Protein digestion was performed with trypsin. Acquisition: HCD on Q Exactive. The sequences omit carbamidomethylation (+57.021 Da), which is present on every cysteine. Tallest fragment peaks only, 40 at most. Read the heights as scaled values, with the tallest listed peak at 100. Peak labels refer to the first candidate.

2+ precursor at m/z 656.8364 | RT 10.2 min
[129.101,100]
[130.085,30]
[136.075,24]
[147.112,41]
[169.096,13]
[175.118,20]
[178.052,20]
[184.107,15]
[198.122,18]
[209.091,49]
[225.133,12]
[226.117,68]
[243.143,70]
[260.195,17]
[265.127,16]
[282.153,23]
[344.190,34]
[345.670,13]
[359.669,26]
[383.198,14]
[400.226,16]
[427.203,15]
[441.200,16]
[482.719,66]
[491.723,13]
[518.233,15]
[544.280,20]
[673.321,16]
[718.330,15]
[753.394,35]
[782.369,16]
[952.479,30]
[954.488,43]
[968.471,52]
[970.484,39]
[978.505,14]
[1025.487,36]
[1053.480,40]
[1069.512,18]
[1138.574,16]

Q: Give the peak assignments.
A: y1-H2O = 129.101, y1-NH3 = 130.085, Imm-Y = 136.075, y1 = 147.112, y2 = 260.195, b6++ = 359.669, b7++ = 441.200, b8-H2O++ = 482.719, b8++ = 491.723, b9-H2O++ = 518.233, b6 = 718.330, a9 = 1025.487, b9 = 1053.480

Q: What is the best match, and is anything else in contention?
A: [Gln->pyro-Glu]-QGHRQQYTAIK, very strong

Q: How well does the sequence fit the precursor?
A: Theoretical m/z 656.8415; mass error -7.7 ppm.

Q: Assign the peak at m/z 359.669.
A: The peak at m/z 359.669 is assigned to b6++, which represents the first 6 residues (QGHRQQ), charge 2+.